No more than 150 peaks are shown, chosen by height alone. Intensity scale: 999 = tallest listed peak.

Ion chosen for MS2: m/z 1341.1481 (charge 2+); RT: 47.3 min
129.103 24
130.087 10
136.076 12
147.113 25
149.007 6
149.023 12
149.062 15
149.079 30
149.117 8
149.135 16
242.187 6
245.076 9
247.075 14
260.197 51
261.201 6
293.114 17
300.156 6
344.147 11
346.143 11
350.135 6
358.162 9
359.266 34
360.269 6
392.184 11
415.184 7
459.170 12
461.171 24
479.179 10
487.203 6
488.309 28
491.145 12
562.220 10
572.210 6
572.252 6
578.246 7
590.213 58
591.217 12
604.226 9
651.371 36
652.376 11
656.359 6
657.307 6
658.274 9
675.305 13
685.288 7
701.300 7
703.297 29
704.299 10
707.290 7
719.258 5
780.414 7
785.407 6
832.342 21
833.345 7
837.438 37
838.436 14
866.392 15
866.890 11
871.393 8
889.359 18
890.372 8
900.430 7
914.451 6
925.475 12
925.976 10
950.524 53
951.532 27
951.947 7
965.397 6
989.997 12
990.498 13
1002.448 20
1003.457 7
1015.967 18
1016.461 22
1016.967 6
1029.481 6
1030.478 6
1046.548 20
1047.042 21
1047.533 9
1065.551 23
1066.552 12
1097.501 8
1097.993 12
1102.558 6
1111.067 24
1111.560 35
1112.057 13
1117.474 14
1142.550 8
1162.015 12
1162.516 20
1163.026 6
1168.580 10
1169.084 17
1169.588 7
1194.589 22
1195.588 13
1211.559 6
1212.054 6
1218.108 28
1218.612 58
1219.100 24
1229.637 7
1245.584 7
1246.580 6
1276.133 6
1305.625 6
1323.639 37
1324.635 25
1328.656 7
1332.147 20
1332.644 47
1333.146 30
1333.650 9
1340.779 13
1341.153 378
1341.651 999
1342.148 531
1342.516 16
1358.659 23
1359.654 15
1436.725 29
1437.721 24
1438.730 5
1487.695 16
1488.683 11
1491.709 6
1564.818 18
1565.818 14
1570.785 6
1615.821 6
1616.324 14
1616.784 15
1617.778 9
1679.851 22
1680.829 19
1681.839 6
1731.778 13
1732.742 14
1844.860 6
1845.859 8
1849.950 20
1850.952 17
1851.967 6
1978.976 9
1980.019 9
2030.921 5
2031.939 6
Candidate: MDVDEIEGLDKLEEDLGEYEVLK - secure, 99%
Intensity explained: 89%
Bonds covered: 21 of 22
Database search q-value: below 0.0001
Protein: ATP/GTP-binding site motif A (P-loop):Small GTP-binding protein domain (MMP0901, Q6LYT6)
Protein positions: 292-314
Neutral mass: 2680.282 Da
Stretches of unproven order: M1-D2
What each peak is: 147.11 y1; 260.20 y2; 359.27 y3; 488.31 y4; 651.37 y5; 780.41 y6; 837.44 y7; 950.52 y8; 1065.55 y9; 1194.59 y10; 1323.64 y11; 1436.73 y12; 1564.82 y13; 1679.85 y14; 1849.95 y16; 925.48 y16(2+); 1978.98 y17; 990.00 y17(2+); 1046.55 y18(2+); 1111.07 y19(2+); 1168.58 y20(2+); 1218.11 y21(2+); 247.08 b2; 346.14 b3; 461.17 b4; 590.21 b5; 703.30 b6; 832.34 b7; 889.36 b8; 1002.45 b9; 1117.47 b10; 1245.58 b11; 1358.66 b12; 1487.70 b13; 1731.78 b15; 866.39 b15(2+); 1844.86 b16; 2030.92 b18; 1015.97 b18(2+); 1097.50 b19(2+); 1162.02 b20(2+); 1211.56 b21(2+); 129.10 y1-18; 130.09 y1-17; 242.19 y2-18; 1305.63 y11-18; 1102.56 y19-17(2+); 572.21 b5-18; 685.29 b6-18; 562.22 a5; 675.31 a6; 1332.15 p-18(2+); 1332.64 p-17(2+); 1341.15 p(2+); 245.08 DE internal; 293.11 EY internal; 300.16 IEG internal; 344.15 VDE internal; 350.14 GEY internal; 358.16 DEI internal; 392.18 YEV internal; 415.18 EGLD internal; 459.17 DVDE internal; 479.18 GEYE internal; 487.20 DEIE internal; 136.08 imm Y; 261.20 y2 iso1; 360.27 y3 iso1; 591.22 b5 iso1; 652.38 y5 iso1; 704.30 b6 iso1; 833.35 b7 iso1; 838.44 y7 iso1; 866.89 b15(2+) iso1; 925.98 y16(2+) iso1; 951.53 y8 iso1; 990.50 y17(2+) iso1; 1003.46 b9 iso1; 1016.46 b18(2+) iso1; 1016.97 b18(2+) iso2; 1047.04 y18(2+) iso1; 1066.55 y9 iso1; 1111.56 y19(2+) iso1; 1112.06 y19(2+) iso2; 1162.52 b20(2+) iso1; 1163.03 b20(2+) iso2; 1169.08 y20(2+) iso1; 1169.59 y20(2+) iso2; 1195.59 y10 iso1; 1212.05 b21(2+) iso1; 1218.61 y21(2+) iso1; 1246.58 b11 iso1; 1324.64 y11 iso1; 1333.15 p-17(2+) iso1; 1333.65 p-17(2+) iso2; 1341.65 p(2+) iso1; 1342.15 p(2+) iso2; 1359.65 b12 iso1; 1437.72 y12 iso1; 1438.73 y12 iso2; 1565.82 y13 iso1; 1845.86 b16 iso1; 1850.95 y16 iso1; 1851.97 y16 iso2; 2031.94 b18 iso1

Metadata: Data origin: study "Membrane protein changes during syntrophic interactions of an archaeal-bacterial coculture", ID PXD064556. The study covers Nitratidesulfovibrio vulgaris str. Hildenborough and Methanococcus maripaludis S2. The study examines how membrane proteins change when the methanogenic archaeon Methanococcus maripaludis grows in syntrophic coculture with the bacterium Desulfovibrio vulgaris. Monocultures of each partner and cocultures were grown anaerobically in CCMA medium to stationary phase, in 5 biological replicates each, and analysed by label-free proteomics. Sample details: treatment: monoculture; material: whole cells; medium: CCMA medium, anaerobic, 37 °C; time: stationary phase. Protease used: trypsin. How were the spectra acquired? On Orbitrap Exploris 480, using HCD.